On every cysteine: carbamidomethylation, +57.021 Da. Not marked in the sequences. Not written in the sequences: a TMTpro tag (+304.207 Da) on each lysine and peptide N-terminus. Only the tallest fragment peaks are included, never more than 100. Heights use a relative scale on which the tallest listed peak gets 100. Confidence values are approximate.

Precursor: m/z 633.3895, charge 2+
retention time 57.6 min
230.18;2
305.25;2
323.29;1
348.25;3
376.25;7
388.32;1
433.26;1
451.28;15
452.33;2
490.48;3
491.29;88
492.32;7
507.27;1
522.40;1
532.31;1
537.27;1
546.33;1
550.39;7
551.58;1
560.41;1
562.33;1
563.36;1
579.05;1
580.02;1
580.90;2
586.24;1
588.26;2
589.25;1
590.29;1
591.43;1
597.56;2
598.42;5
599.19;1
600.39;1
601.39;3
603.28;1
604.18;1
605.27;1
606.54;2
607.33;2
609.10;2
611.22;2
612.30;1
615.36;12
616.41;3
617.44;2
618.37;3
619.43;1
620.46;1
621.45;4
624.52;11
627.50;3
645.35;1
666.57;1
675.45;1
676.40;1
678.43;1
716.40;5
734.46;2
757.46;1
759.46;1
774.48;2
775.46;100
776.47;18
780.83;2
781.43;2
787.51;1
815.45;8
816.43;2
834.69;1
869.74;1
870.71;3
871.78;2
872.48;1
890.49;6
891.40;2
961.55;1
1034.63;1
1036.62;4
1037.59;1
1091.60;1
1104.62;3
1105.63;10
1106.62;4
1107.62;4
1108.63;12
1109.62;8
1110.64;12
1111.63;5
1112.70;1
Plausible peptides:
1. ADPGAVK (0.99)
Molecular formula: C44[13C]14H98N10[15N]4O16
Precursor error: +0.6 ppm
Backbone bonds with an ion: 5 of 6
Protein match: MYND-type zinc finger-containing chromatin reader ZMYND8 (ZMYND8, Q9ULU4)
Protein's organism: Homo sapiens
Observed mass: 1264.764 Da
Fragment ions: y5+ (775.46), b2+ (491.29), y5+ isotope (776.47), y1+ (451.28), prec-H2O++ (624.52), b6+ (815.45), b1+ (376.25), b2+ isotope (492.32), y2+ (550.39), y6+ (890.49), b5+ (716.40), y3+ (621.45), a1+ (348.25), y6+ isotope (891.40), b6+ isotope (816.43), y1+ isotope (452.33), y2+ isotope (551.58)

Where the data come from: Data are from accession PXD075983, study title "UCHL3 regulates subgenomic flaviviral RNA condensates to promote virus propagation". The analysed material came from Homo sapiens. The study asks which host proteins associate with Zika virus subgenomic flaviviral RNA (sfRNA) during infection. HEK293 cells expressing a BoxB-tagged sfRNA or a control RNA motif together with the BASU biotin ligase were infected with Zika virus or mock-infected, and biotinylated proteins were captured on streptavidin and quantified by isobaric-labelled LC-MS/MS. Recorded for this sample: strain: HEK293; material: streptavidin pulldown of cell lysate; extract: biotinylated proteins (BASU proximity labelling, streptavidin enrichment); mixed conditions: ZIKV sfRNA-BoxB or control RNA motif, Zika virus or mock infection. Protein cleavage by trypsin. The spectra come from Q Exactive HF, and fragmentation was by CID. MS2 resolution: low (0.5 m/z tolerance).